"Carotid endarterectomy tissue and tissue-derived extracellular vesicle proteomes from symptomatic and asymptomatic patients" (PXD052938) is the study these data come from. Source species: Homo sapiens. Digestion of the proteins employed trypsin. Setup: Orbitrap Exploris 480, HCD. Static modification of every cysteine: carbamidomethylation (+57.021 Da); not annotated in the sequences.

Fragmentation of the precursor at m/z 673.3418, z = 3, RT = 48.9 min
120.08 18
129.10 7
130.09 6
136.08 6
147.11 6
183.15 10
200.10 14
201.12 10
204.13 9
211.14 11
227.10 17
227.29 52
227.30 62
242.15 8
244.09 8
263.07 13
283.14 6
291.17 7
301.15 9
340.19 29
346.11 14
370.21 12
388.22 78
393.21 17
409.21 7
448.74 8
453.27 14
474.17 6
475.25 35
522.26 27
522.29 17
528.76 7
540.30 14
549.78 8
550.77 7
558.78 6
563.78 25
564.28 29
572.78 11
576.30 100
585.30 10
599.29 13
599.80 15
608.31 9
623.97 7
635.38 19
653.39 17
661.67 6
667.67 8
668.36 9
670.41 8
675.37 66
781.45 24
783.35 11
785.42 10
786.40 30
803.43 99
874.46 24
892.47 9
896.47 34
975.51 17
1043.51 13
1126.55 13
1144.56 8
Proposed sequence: IPEISIQDM[Oxidation]TAQVTSPSGK, probability 0.90; else PIEISIQDM[Oxidation]TAQVTSPSGK, probability 0.05
Molecular formula: C85H144N22O32S
Calculated mass: 2017.0038 Da
Backbone bonds with an ion: 17 of 18
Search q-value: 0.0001
Fragment assignments, taking the likeliest candidate: 129.10 -> y1-H2O, 130.09 -> y1-NH3, 147.11 -> y1, 183.15 -> a2, 200.10 -> int. AQ, 201.12 -> int. IS, 204.13 -> y2, 211.14 -> b2, 227.10 -> int. PE, 242.15 -> int. IQ, 244.09 -> int. QD, 263.07 -> int. DM[Oxidation], 283.14 -> int. TAQ-H2O, 291.17 -> y3, 301.15 -> int. TAQ, 340.19 -> b3, 370.21 -> y4-H2O, 388.22 -> y4, 393.21 -> y8-H2O++, 453.27 -> b4, 475.25 -> y5, 522.29 -> b5-H2O, 540.30 -> b5, 576.30 -> y6, 635.38 -> b6-H2O, 653.39 -> b6, 667.67 -> precursor-NH3+++, 668.36 -> int. PEISIQ, 675.37 -> y7, 781.45 -> b7, 785.42 -> y8-H2O, 786.40 -> y8-NH3, 803.43 -> y8, 874.46 -> y9, 896.47 -> b8, 975.51 -> y10, 1043.51 -> b9, 1126.55 -> b10-H2O, 1144.56 -> b10